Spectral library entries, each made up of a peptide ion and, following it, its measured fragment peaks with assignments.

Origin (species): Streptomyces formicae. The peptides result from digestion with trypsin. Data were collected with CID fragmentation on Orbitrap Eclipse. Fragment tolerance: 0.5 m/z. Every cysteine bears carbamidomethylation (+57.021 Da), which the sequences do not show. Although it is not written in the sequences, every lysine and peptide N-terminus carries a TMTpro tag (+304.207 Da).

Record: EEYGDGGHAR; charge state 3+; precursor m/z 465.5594
136.05,12.17 Y immonium
175.08,6.76 y1
192.16,6.12 y3++
220.66,4.61 y4++
232.09,4.22
246.09,10.61 y2
249.07,38.75 y5++
249.57,5.15
274.21,4.40
306.63,12.87 y6++
307.14,6.30
321.18,4.33
326.10,4.15
335.14,25.90 y7++
335.74,10.61
336.19,5.09
349.80,4.31
363.68,5.71
368.84,4.46
383.23,10.55 y3
388.14,5.86
389.24,23.45
392.24,8.29
392.89,3.95
407.70,10.35
416.68,25.07 y8++
421.75,10.10
430.55,8.41
434.26,15.91 b1
434.76,9.81
435.29,14.45
438.93,9.06
440.20,12.24 y4
443.19,11.54
443.70,20.29
447.28,20.21
447.83,15.95
448.30,11.22
453.59,12.07
453.98,8.76
456.21,21.77
456.78,75.20
459.64,69.24 precursor-H2O+++
497.28,32.64 y5
510.21,4.96
545.31,5.40 b2-H2O
562.29,4.21
563.30,100.00 b2
564.32,16.76 b2 isotope
575.23,6.87 b8++
610.81,7.46 b9++
612.29,19.38 y6
613.19,4.87 y6 isotope
619.24,6.63
619.76,5.40
647.29,9.32
647.82,3.89
651.32,5.05 y7-H2O
669.35,39.09 y7
670.20,6.51 y7 isotope
726.44,23.67 b3
783.38,10.04 b4
898.46,14.11 b5
899.36,3.91 b5 isotope
How sure: confident

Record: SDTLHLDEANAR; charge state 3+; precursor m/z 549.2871
274.71,37.62
275.27,3.68
314.08,5.51
332.24,16.04
352.25,4.10
381.73,3.80
388.28,3.32
407.67,3.19
415.74,12.93
429.71,100.00 b5++
430.25,13.77
431.20,14.70 y4
436.21,8.05
442.64,15.99
443.17,4.93
451.31,14.34
463.21,58.40 y8++
463.69,15.91
472.37,3.44
486.31,31.67 b6++
486.80,3.29
492.27,19.41
492.80,4.21
507.31,36.06 b2
508.26,3.68 b2 isotope
514.27,4.58
515.20,21.96
528.50,4.69
530.36,3.85
531.23,4.56
532.25,4.58
537.20,4.36
537.89,3.59
543.29,14.42
543.76,11.52 b7++
560.24,14.95 y5
570.25,29.22 y10++
570.81,6.85
594.26,3.11
608.37,33.42 b3 or b8++
644.29,3.48
663.42,13.87
675.33,62.60 y6
676.32,13.02 y6 isotope
700.90,3.95 b10++
703.47,4.04 b4-H2O
721.42,77.39 b4
722.37,10.71 b4 isotope
743.30,9.48
743.97,4.05
744.43,3.40
744.84,8.11
745.49,9.95
746.04,5.12
785.43,19.78
786.40,4.37
788.41,55.22 y7
789.32,15.91 y7 isotope
884.42,19.67
885.35,8.34
925.41,8.97 y8
983.52,6.12
1098.55,14.70
1099.53,4.09
How sure: confident

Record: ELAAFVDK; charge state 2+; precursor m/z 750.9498
420.17,10.14
434.28,27.25 b1
451.36,100.00 y1
452.23,11.45 y1 isotope
538.25,15.41
547.37,18.92 b2
566.32,28.91 y2
611.35,10.68
618.36,30.22 b3
639.49,20.28
640.40,10.34
664.97,11.83
665.44,23.08 y3
670.99,9.72
687.26,39.50
687.83,23.21
688.78,13.43
689.38,65.92 b4
692.43,22.25
695.10,24.63
695.52,27.25
698.33,31.23
706.51,12.03
708.59,27.64
709.84,14.27
710.18,14.28
710.64,17.74
712.86,13.22
713.58,11.86
715.37,11.53
715.99,49.93
720.18,13.77
724.67,39.67
725.10,14.99
726.66,11.91
729.88,21.53
730.33,37.89
731.18,22.52
733.05,20.17
733.42,29.59
738.57,13.99
741.89,31.01 precursor-H2O++
812.45,34.38 y4
813.38,11.67 y4 isotope
836.37,12.82 b5
859.13,12.77
883.53,24.62 y5
935.54,23.03 b6
954.52,28.00 y6
955.64,12.19 y6 isotope
998.70,12.62
1050.59,77.15 b7
1051.63,8.88 b7 isotope
1067.60,21.52 y7
1081.67,16.78
1271.66,9.49
1339.78,30.20
1340.72,43.58
1341.70,28.71
1342.74,28.08
1343.73,29.57
1344.77,35.30
1345.73,51.90
1346.74,14.84
How sure: confident